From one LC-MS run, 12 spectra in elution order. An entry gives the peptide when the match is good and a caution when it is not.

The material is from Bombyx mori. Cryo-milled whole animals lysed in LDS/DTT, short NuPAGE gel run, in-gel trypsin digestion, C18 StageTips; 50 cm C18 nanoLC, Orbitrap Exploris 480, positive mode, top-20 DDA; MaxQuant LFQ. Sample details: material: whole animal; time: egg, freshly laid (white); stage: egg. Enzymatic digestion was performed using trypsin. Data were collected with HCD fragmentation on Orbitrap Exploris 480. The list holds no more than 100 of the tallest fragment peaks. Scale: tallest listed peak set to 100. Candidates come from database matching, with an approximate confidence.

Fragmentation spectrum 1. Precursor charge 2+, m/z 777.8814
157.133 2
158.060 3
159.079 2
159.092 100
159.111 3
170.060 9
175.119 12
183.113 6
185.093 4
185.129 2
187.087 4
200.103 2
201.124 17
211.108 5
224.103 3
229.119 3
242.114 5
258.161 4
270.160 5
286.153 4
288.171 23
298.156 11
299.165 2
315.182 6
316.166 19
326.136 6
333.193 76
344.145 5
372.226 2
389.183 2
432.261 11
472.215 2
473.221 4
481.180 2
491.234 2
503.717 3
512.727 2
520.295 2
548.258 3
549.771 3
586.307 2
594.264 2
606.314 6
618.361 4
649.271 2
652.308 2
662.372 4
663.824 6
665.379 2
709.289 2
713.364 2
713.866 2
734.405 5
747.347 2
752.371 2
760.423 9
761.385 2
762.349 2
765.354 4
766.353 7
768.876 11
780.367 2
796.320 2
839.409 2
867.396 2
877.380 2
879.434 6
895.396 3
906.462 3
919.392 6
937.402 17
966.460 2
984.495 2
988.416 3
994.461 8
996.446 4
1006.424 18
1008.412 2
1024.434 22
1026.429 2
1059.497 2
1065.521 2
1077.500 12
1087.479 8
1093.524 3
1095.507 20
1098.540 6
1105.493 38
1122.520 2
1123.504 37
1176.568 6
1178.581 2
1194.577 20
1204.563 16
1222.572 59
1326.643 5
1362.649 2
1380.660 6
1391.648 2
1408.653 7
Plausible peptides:
1) EVDINH[+57.0215]GDSVVWK (medium)
Fragment ions:
159.092,immonium W
201.124,a2
211.108,b2-H2O
229.119,b2
258.161,internal VW-CO
286.153,internal VW
315.182,y2-H2O
316.166,y2-NH3
326.136,b3-H2O
333.193,y2
344.145,b3
432.261,y3
481.180,internal NH[+57.0215]GD
503.717,b9-H2O++
549.771,y9++
606.314,y10++
618.361,y5
663.824,y11++
713.364,y12++
713.866,y12++ isotope
747.347,b6-H2O
765.354,b6
768.876,precursor-H2O++
919.392,b8-H2O
937.402,b8
984.495,y8
996.446,a9
1006.424,b9-H2O
1024.434,b9
1095.507,a10
1098.540,y9
1105.493,b10-H2O
1123.504,b10
1194.577,a11
1204.563,b11-H2O
1222.572,b11
1326.643,y11
1380.660,a12
1408.653,b12

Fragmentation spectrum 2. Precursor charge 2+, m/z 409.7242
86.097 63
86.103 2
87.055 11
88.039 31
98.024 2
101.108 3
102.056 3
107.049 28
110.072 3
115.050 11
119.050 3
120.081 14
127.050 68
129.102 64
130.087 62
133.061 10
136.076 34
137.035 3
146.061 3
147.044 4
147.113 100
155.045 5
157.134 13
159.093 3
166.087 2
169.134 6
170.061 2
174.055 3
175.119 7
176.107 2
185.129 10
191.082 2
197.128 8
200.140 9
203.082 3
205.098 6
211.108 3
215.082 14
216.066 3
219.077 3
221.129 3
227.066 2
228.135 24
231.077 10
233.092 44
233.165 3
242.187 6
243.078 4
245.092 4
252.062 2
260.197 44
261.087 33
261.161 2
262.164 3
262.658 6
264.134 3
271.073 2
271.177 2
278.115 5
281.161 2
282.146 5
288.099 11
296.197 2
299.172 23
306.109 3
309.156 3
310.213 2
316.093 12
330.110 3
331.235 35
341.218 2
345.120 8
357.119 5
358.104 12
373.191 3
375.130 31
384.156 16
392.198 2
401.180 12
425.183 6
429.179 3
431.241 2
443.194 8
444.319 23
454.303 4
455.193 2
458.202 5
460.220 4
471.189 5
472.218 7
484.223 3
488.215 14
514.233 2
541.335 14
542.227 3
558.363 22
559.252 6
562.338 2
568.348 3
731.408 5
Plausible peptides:
1) N[-17.0265]YNLALK (low)
2) NYN[-17.0265]LALK (very low)
Fragment ions (first sequence):
86.097,immonium L/I
87.055,immonium N
101.108,immonium K
129.102,y1-H2O
130.087,y1-NH3
136.076,immonium Y
147.113,y1
157.134,internal LA-CO
185.129,internal LA
200.140,internal NL-CO
228.135,internal NL
233.092,a2
242.187,y2-H2O
243.078,b2-H2O
260.197,y2
261.087,b2
278.115,internal YN
299.172,internal NLA
331.235,y3
357.119,b3-H2O
358.104,b3-NH3
375.130,b3
444.319,y4
460.220,a4
471.189,b4-NH3
488.215,b4
541.335,y5-NH3
542.227,b5-NH3
558.363,y5
559.252,b5

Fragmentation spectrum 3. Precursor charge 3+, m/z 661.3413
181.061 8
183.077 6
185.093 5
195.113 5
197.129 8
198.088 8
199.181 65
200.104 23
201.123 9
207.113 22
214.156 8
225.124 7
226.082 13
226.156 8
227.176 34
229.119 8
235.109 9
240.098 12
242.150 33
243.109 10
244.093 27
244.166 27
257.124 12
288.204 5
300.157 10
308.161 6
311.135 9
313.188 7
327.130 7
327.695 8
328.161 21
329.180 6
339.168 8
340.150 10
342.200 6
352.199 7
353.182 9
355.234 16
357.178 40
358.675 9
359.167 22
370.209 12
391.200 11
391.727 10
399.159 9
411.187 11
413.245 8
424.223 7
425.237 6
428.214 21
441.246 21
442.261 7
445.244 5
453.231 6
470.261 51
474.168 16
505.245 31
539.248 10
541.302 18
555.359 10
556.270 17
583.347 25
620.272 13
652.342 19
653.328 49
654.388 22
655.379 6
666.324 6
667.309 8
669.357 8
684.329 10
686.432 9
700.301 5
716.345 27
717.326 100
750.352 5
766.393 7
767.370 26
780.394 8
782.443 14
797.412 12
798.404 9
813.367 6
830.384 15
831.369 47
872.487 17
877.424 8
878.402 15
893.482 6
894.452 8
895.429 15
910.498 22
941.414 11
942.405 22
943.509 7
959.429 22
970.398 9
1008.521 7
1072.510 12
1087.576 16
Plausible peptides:
1) ILQDIAQQLQNPN[+0.9840]NM[+15.9949]PK (fairly high)
2) ILQDIAQQLQNPNN[+0.9840]M[+15.9949]PK (very low)
Mass error: +4.1 ppm | Stretches of unproven order: P16-K17
Fragment ions (first sequence):
199.181,a2
226.156,y2-H2O
227.176,b2
244.166,y2
300.157,internal DIA
313.188,internal IAQ
327.130,internal NPN[+0.9840]
328.161,internal AQQ
355.234,b3
357.178,internal LQD
359.167,y6++
370.209,internal QQL
391.200,y3
428.214,internal QDIA
441.246,y4-CH4SO
453.231,b4-NH3
470.261,b4
474.168,internal PN[+0.9840]NM[+15.9949]
505.245,y4
556.270,y5-CH4SO
583.347,b5
620.272,y5
653.328,y6-CH4SO
654.388,b6
700.301,y6-NH3
717.326,y6
767.370,y7-CH4SO
782.443,b7
831.369,y7
893.482,b8-NH3
895.429,y8-CH4SO
910.498,b8
942.405,y8-NH3
959.429,y8
1072.510,y9

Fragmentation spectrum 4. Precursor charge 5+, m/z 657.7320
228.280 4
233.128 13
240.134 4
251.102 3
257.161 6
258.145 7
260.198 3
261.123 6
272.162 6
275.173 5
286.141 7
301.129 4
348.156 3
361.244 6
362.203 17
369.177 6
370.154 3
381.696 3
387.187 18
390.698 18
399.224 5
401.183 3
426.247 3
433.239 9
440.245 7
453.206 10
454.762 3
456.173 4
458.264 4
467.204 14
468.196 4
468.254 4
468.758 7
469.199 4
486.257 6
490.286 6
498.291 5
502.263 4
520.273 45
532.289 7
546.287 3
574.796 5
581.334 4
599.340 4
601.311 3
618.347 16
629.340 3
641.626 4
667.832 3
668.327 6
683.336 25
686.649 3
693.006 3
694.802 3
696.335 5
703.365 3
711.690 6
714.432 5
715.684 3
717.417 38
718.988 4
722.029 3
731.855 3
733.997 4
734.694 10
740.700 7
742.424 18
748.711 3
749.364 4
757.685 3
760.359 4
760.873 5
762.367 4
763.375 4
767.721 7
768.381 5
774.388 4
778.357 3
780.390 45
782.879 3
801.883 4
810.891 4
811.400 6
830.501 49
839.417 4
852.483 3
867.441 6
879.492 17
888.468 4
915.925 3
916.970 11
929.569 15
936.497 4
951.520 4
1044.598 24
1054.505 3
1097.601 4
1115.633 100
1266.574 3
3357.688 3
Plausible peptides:
1) FRVEPLH[+57.0215]PDQDQTLVHYSVWPYSASQK (very low)
2) FRVEPLHPD[+57.0215]QDQTLVHYSVWPYSASQK (very low)
3) FRVEPLHPDQD[+57.0215]QTLVHYSVWPYSASQK (very low)
Fragment ions (first sequence):
257.161,y2-H2O
258.145,y2-NH3
275.173,y2
348.156,internal PYS
362.203,y3
381.696,y7-H2O++
390.698,y7++
433.239,y4
456.173,internal PDQD
468.758,b7++
502.263,y5-H2O
520.273,y5
532.289,b4
574.796,b9++
629.340,b5
683.336,y6
696.335,b11++
711.690,b17+++
714.432,a6
740.700,b18+++
742.424,b6
780.390,y7
801.883,b13-H2O++
810.891,b13++
811.400,b13++ isotope
867.441,b14++
916.970,b15++
936.497,b7

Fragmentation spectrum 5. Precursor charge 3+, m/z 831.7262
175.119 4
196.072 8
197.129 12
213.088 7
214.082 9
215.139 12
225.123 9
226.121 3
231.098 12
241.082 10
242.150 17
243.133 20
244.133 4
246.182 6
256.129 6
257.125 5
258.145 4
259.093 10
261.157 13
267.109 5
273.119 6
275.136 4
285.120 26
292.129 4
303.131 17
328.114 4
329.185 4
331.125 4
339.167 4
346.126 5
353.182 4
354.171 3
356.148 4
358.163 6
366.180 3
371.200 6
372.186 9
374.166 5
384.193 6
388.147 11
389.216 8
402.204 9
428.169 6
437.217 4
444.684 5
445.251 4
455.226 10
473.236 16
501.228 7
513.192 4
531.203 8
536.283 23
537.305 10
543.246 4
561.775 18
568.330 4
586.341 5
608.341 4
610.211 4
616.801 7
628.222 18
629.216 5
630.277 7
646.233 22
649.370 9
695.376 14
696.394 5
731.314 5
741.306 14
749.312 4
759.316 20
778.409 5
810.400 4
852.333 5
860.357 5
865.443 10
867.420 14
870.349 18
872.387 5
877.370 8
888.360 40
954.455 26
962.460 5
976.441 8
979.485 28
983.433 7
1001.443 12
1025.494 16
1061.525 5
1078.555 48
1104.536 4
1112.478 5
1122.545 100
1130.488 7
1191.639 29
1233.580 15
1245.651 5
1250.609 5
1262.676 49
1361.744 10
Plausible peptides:
1) [+42.0106]-SESGQDLEIEIQPASGDSAYQVK (fairly high)
Mass error: +0.5 ppm | Stretches of unproven order: S1-E2, G4-Q5, Y20-Q21, V22-K23
Fragment ions:
215.139,internal LE-CO
225.123,internal LE-H2O
226.121,internal QP
231.098,a2
241.082,b2-H2O
242.150,internal IQ
243.133,internal LE
246.182,y2
256.129,internal PAS
259.093,b2
273.119,internal SGQ
292.129,internal YQ
328.114,b3-H2O
331.125,internal ASGD
346.126,b3
358.163,internal DLE
388.147,internal SGQD
513.192,b5-H2O
531.203,b5
537.305,y4
561.775,y11++
608.341,y5
616.801,y12-H2O++
628.222,b6-H2O
646.233,b6
695.376,y6
741.306,b7-H2O
759.316,b7
810.400,y7
867.420,y8
870.349,b8-H2O
888.360,b8
954.455,y9
983.433,b9-H2O
1001.443,b9
1025.494,y10
1104.536,y11-H2O
1112.478,b10-H2O
1122.545,y11
1130.488,b10
1233.580,y12-NH3
1250.609,y12

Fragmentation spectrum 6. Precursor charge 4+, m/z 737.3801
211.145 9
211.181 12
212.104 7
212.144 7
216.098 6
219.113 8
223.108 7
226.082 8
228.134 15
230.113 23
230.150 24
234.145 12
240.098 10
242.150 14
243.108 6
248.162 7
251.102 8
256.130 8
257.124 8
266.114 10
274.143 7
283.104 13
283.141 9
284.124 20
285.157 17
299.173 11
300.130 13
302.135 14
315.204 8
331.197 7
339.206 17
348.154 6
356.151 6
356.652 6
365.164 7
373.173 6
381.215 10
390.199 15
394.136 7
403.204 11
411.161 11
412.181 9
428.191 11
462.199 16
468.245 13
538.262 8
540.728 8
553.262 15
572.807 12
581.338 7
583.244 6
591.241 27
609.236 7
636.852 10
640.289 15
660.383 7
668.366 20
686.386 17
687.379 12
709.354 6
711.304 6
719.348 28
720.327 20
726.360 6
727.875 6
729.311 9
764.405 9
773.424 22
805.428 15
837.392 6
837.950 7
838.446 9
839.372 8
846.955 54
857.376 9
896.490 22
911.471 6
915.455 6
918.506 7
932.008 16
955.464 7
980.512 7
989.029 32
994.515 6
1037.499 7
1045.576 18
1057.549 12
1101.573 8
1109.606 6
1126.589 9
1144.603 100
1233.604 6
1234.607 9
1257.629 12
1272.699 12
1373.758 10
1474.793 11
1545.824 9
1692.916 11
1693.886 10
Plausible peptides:
1) [+42.0106]-SATQGNQQINAVFATTKPEIHSLSFSK (fairly high)
Mass error: +1.0 ppm | Stretches of unproven order: S1-T3, Q4-Q7, P18-E19, S26-K27
Fragment ions:
212.104,internal TQ-H2O
219.113,internal FA
228.134,internal IN
230.113,internal TQ
230.150,internal TK
234.145,y2
242.150,internal QI
243.108,internal NQ
257.124,internal QQ
274.143,a3
284.124,b3-H2O
285.157,internal NAV
299.173,internal INA
300.130,internal QGN
302.135,b3
331.197,internal TTK
381.215,y3
412.181,b4-H2O
428.191,internal QGNQ
468.245,y4
572.807,y10++
581.338,y5
583.244,b6-H2O
636.852,y11++
668.366,y6
687.379,y12++
711.304,b7-H2O
729.311,b7
764.405,y14-H2O++
773.424,y14++
805.428,y7
837.950,y15-H2O++
838.446,y15-NH3++
839.372,b8-H2O
846.955,y15++
857.376,b8
896.490,y16++
918.506,y8
932.008,y17++
980.512,y18-NH3++
989.029,y18++
1045.576,y19++
1109.606,y20++
1126.589,y10-H2O
1144.603,y10
1272.699,y11
1373.758,y12
1474.793,y13
1545.824,y14
1692.916,y15

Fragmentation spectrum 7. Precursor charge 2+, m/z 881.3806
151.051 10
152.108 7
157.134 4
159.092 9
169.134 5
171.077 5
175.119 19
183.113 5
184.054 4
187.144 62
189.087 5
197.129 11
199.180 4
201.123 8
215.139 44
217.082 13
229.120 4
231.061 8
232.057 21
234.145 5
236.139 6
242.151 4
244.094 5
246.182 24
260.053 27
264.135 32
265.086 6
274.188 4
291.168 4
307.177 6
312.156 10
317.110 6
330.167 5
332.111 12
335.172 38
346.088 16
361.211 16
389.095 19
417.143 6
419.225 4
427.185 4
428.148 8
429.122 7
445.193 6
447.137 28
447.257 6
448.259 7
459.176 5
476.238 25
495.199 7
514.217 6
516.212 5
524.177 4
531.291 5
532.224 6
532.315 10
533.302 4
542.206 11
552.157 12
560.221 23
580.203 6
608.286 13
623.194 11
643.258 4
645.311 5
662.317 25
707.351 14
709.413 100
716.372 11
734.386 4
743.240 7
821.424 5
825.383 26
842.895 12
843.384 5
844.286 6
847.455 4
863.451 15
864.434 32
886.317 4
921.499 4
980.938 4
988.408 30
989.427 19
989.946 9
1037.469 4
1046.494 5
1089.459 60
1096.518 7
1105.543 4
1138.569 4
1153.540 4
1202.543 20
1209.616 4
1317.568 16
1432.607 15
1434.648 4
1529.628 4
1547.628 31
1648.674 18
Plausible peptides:
1) ITDDDLTM[+31.9898]YWDDVK (fairly high)
Mass error: +0.9 ppm | Stretches of unproven order: V13-K14
Fragment ions:
159.092,immonium W
187.144,a2
197.129,b2-H2O
215.139,b2
246.182,y2
312.156,b3-H2O
330.167,b3
332.111,internal TDD
346.088,internal DDD
361.211,y3
417.143,internal WDD
427.185,b4-H2O
428.148,internal TM[+31.9898]Y
445.193,b4
447.137,internal TDDD
459.176,internal DDDL
476.238,y4
516.212,internal WDDV
532.224,a5
542.206,b5-H2O
560.221,b5
580.203,internal YWDD
662.317,y5
825.383,y6
988.408,y7
1089.459,y8
1202.543,y9
1317.568,y10
1432.607,y11
1529.628,y12-H2O
1547.628,y12
1648.674,y13

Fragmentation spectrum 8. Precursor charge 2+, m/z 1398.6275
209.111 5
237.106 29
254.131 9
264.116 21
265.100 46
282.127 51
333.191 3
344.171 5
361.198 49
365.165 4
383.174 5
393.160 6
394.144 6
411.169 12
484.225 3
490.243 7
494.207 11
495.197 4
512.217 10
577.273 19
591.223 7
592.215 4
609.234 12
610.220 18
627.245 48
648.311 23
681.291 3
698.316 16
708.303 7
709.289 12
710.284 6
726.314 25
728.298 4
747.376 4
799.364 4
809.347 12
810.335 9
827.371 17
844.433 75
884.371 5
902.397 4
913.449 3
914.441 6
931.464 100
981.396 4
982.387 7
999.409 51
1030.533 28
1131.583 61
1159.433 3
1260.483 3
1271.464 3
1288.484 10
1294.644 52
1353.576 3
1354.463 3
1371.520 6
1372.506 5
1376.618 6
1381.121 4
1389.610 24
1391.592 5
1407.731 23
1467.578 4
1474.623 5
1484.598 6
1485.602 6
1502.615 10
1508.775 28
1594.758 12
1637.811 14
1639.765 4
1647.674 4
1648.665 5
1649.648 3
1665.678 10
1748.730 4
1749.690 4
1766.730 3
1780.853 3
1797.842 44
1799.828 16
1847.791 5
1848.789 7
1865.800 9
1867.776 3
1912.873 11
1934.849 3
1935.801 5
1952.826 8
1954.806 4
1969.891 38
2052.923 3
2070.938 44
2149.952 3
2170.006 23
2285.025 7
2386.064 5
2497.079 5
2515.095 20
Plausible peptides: unidentified

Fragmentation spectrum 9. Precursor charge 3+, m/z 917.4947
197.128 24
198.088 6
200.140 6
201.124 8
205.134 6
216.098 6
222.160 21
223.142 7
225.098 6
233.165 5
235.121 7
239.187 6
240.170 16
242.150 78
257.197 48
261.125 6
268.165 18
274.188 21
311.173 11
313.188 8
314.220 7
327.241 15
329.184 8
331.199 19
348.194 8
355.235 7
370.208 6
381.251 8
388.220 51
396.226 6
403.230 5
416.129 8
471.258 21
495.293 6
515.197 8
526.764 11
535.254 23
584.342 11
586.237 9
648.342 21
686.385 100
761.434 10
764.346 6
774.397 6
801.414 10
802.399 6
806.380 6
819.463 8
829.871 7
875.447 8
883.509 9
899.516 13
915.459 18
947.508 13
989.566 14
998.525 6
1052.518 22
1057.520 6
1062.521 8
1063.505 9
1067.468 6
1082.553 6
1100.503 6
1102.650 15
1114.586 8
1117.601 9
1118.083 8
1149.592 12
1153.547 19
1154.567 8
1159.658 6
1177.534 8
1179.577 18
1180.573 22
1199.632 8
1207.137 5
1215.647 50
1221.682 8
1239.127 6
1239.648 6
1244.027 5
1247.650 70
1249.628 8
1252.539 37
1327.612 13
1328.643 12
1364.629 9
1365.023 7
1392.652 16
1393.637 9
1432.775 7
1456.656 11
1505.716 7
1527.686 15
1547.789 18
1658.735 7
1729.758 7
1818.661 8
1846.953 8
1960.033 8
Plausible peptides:
1) KKPVALLMH[+57.0215]GLLGSADDWLLM[+15.9949]GPSK (low)
2) KKPVALLM[+57.0215]HGLLGSADDWLLM[+15.9949]GPSK (very low)
Fragment ions (first sequence):
198.088,internal GSA-H2O
216.098,internal GSA
239.187,b2-H2O
240.170,b2-NH3
257.197,b2
268.165,internal PVA
313.188,y3-H2O
329.184,internal LGSA
331.199,y3
370.208,y4-H2O
381.251,internal PVAL
388.220,y4
471.258,y5-CH4SO
535.254,y5
584.342,y6-CH4SO
648.342,y6
761.434,y7
883.509,y8-CH4SO
947.508,y8
1057.520,y19++
1062.521,y9
1149.592,y21++
1177.534,y10
1215.647,y23-CH4SO++
1239.127,y23-NH3++
1247.650,y23++
1328.643,y13-CH4SO
1392.652,y13
1505.716,y14

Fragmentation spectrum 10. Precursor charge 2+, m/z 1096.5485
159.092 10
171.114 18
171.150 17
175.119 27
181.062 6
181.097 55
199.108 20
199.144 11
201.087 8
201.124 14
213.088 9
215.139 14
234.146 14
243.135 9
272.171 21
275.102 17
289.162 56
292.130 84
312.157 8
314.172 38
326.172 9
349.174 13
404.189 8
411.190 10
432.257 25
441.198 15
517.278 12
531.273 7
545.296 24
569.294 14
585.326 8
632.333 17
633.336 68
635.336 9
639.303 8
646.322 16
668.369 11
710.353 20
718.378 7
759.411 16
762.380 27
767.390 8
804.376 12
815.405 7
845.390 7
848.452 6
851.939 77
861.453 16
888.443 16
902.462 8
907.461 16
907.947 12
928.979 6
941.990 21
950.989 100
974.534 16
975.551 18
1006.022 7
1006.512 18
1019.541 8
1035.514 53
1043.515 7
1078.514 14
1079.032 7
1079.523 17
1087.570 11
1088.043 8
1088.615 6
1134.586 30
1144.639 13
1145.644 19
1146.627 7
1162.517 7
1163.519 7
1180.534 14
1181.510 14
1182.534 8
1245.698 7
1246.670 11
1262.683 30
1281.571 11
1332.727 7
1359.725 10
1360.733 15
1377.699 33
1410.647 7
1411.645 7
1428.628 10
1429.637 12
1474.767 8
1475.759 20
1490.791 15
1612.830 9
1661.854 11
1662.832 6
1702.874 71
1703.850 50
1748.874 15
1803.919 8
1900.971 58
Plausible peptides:
1) YQPTPN[+0.9840]IDKVFEIEIDGGR (fairly high)
Mass error: +1.2 ppm | Stretches of unproven order: Y1-Q2, P5-N6
Fragment ions:
171.114,internal PT-CO
175.119,y1
181.097,internal PT-H2O
199.108,internal PT
213.088,internal PN[+0.9840]
215.139,internal EI-CO
243.135,internal EI
275.102,b2-NH3
289.162,y3
292.130,b2
326.172,internal PN[+0.9840]I
404.189,y4
411.190,internal PTPN[+0.9840]
441.198,internal PN[+0.9840]ID
517.278,y5
569.294,internal PN[+0.9840]IDK
639.303,internal PTPN[+0.9840]ID
646.322,y6
759.411,y7
815.405,b7
851.939,y15++
888.443,y8
902.462,y16++
941.990,y17-H2O++
950.989,y17++
1006.022,y18-H2O++
1006.512,y18-NH3++
1035.514,y9
1088.043,precursor-NH3++
1134.586,y10
1262.683,y11
1377.699,y12
1490.791,y13
1702.874,y15
1803.919,y16
1900.971,y17

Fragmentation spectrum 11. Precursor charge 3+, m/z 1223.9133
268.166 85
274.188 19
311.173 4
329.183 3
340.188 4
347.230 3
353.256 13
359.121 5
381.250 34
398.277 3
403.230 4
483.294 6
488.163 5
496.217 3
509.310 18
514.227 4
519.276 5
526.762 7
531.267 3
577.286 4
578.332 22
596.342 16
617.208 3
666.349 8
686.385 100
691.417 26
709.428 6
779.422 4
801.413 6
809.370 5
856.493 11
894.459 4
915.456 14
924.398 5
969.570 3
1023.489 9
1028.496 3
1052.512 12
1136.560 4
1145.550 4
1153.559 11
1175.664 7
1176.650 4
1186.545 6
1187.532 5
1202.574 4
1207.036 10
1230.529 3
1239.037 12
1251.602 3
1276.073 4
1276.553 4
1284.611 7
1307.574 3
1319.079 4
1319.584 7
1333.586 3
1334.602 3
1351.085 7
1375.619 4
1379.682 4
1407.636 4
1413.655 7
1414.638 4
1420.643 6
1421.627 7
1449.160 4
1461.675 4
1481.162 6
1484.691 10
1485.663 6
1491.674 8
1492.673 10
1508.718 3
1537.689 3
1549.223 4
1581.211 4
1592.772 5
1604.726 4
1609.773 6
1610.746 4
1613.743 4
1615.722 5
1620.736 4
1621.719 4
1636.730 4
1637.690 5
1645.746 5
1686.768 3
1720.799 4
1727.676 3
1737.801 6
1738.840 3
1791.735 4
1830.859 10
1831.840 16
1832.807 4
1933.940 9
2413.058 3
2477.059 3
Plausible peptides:
1) [+26.0157]-VAAIQSIFISHPTGEMM[+15.9949]QAMAEMTHNDPSVEVR (low)
2) [+26.0157]-VAAIQSIFISHPTGEM[+15.9949]MQAMAEMTHNDPSVEVR (low)
Fragment ions (first sequence):
268.166,b3
274.188,y2
311.173,internal IQS-H2O
329.183,internal IQS
353.256,a4
381.250,b4
403.230,y3
509.310,b5
526.762,y9++
577.286,y10++
578.332,b6-H2O
596.342,b6
686.385,y6
691.417,b7-H2O
709.428,b7
801.413,y7
856.493,b8
915.456,y8
969.570,b9
1052.512,y9
1153.559,y10
1175.664,b11-H2O
1176.650,b11-NH3
1202.574,precursor-CH4SO+++
1207.036,y22-CH4SO++
1230.529,y22-NH3++
1239.037,y22++
1284.611,y11
1307.574,y23++
1319.079,y24-CH4SO++
1319.584,y24-CH4SO++ isotope
1351.085,y24++
1375.619,y25-CH4SO++
1407.636,y25++
1413.655,y12
1449.160,y26-CH4SO++
1481.162,y26++
1484.691,y13
1492.673,b27++
1537.689,y27++
1549.223,y28-CH4SO++
1581.211,y28++
1615.722,y14
1636.730,y29-NH3++
1686.768,y15
2413.058,y22-CH4SO
2477.059,y22

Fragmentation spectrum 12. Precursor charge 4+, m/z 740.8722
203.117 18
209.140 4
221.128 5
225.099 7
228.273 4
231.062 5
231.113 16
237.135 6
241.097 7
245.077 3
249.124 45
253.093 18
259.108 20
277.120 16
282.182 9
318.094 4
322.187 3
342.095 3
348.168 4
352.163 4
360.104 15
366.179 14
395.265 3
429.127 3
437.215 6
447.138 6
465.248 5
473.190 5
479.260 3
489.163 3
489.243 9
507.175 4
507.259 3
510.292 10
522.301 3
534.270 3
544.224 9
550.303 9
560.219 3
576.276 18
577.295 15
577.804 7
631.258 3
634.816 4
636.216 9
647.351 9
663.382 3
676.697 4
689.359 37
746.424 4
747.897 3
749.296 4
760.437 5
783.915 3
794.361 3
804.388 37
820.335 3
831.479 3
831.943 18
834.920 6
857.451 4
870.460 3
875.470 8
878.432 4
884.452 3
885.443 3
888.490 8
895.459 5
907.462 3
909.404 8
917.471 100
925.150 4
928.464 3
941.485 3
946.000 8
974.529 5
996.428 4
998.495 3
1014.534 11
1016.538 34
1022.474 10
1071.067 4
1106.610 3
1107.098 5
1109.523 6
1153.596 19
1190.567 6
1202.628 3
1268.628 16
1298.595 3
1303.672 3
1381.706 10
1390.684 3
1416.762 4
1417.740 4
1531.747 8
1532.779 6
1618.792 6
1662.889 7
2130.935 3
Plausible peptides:
1) [+43.0058]-FSNDEIALHDLPAIIDHVLDISGQER (medium)
Fragment ions:
209.140,internal HV-CO
225.099,internal HD-CO
237.135,internal HV
245.077,internal DE
253.093,internal HD
282.182,internal LPA
322.187,internal ALH
352.163,internal DHV
366.179,internal LHD
395.265,internal LPAI
437.215,internal ALHD
465.248,internal IDHV
479.260,internal LHDL
489.163,b4-H2O
489.243,y4
507.175,b4
510.292,internal PAIID
576.276,y5
577.295,y10++
634.816,y11++
636.216,b5
647.351,internal PAIIDH
676.697,y18+++
689.359,y6
747.897,y13++
749.296,b6
804.388,y7
820.335,b7
831.943,y15++
888.490,y16++
895.459,b16-H2O++
917.471,y8
946.000,y17++
1014.534,y18++
1016.538,y9
1071.067,y19++
1106.610,y20++
1153.596,y10
1268.628,y11
1298.595,b11
1381.706,y12
1662.889,y15